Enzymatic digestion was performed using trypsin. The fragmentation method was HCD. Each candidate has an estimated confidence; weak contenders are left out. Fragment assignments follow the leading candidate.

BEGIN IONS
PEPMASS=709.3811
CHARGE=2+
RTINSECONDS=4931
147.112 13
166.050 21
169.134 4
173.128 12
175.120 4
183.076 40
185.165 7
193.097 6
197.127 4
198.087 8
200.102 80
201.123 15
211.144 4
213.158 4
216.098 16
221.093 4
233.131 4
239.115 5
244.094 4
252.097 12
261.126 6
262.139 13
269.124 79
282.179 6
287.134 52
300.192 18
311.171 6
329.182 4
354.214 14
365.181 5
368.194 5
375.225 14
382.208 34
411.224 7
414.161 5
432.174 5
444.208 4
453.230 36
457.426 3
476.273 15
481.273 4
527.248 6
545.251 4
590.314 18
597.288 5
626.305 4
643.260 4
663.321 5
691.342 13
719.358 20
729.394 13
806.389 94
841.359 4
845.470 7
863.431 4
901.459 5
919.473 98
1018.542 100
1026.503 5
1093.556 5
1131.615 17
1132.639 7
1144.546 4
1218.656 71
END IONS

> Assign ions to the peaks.
- 1018.542: y9
- 919.473: y8
- 806.389: y7
- 200.102: b2
- 269.124: b3-H2O
- 1218.656: y11
- 287.134: b3
- 183.076: b2-NH3
- 382.208: b4-H2O
- 719.358: y6
- 590.314: y5
- 300.192: SIV internal
- 1131.615: y10
- 216.098: QS internal
- 476.273: y4
- 201.123: SI internal
- 375.225: y3
- 147.112: y1
- 262.139: y2
- 173.128: SI-CO internal
- 198.087: QS-H2O internal
- 185.165: IV-CO internal
- 282.179: SIV-H2O internal
- 311.171: QSI-H2O internal
- 901.459: y8-H2O
- 1026.503: b10-NH3
- 432.174: SENT internal
- 444.208: ISEN internal
- 244.094: EN internal
- 329.182: QSI internal
- 481.273: b5-H2O
- 213.158: IV internal

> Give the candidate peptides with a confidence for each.
1. AQSIVISENTLDK, 99%

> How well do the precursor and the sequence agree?
The expected m/z is 709.3803, making the error +1.1 ppm.